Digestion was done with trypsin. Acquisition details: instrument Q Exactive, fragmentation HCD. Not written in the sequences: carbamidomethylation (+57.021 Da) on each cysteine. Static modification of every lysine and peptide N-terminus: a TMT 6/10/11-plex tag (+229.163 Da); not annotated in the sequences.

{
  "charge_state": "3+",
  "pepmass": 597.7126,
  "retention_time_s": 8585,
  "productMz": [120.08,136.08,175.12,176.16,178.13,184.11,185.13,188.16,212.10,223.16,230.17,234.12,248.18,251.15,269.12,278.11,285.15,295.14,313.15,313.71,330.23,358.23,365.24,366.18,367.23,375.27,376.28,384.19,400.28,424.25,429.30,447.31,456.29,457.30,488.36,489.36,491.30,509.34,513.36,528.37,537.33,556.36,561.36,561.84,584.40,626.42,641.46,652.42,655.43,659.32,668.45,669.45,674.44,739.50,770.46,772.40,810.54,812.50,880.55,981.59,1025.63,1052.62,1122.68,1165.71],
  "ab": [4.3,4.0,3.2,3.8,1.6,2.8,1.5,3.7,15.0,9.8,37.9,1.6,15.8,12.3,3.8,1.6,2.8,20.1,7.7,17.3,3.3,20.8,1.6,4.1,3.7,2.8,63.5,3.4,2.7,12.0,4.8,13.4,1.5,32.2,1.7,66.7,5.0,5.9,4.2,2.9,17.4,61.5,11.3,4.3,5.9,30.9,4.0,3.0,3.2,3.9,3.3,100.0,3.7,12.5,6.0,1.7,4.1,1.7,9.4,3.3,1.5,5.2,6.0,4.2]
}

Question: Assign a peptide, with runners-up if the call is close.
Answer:
#1 QVVLPNTALHLK: 99%

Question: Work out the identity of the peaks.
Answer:
184.11,internal-PN-28
185.13,internal-AL
212.10,internal-PN
223.16,internal-LH-28
230.17,tag ion
251.15,internal-LH
295.14,internal-PNT-18
313.15,internal-PNT
313.71,y3^2
330.23,a1
358.23,b1
376.28,y1
384.19,internal-PNTA
429.30,a2
457.30,b2
489.36,y2
528.37,a3
556.36,b3
561.84,y8^2
626.42,y3
641.46,a4
652.42,b4-17
669.45,b4
739.50,y4
810.54,y5
880.55,b6
981.59,b7
1025.63,y7
1052.62,b8
1122.68,y8
1165.71,b9